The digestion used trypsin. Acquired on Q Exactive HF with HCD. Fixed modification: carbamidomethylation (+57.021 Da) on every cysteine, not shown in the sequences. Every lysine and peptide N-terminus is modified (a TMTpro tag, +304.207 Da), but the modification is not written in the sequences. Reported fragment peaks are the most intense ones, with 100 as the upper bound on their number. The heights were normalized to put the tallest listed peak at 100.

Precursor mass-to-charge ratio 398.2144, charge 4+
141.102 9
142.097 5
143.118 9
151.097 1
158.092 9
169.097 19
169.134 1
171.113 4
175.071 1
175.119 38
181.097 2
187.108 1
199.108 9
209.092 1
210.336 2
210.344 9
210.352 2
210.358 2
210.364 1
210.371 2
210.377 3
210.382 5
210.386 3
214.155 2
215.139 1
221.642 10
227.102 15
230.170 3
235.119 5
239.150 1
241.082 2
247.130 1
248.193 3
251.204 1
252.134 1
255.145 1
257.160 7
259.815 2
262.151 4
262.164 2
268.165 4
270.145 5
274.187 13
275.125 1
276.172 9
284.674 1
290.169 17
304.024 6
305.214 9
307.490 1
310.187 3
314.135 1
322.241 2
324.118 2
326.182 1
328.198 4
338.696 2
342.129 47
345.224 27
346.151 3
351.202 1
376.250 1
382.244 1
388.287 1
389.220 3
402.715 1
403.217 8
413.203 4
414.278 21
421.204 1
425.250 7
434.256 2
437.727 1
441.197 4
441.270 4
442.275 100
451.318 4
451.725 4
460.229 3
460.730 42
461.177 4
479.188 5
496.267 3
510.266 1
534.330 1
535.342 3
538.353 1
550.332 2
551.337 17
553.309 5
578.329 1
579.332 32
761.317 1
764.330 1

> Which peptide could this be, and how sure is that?
- HHPEDVEPAVR (almost certain, 99%)

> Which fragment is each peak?
b1 442.275, int. PED 342.129, b5²⁺ 460.730, y1 175.119, b2 579.332, y3 345.224, a1 414.278, int. PA 169.097, a2 551.337, b2²⁺ 290.169, int. PE 227.102, y2 274.187, b1²⁺ 221.642, int. PA-CO 141.102, int. AV-CO 143.118, int. PE-CO 199.108, y1-NH3 158.092, intact tag 305.214, b4²⁺ 403.217, y2-NH3 257.160, y4-NH3 425.250, int. HP 235.119, y5-H2O 553.309, int. HPED 479.188, int. AV 171.113, y3-NH3 328.198, int. PEDV 441.197, b5-H2O²⁺ 451.725, int. PAV 268.165, int. PED-H2O 324.118, b3²⁺ 338.696, b5³⁺ 307.490, b6²⁺ 510.266, int. PE-H2O 209.092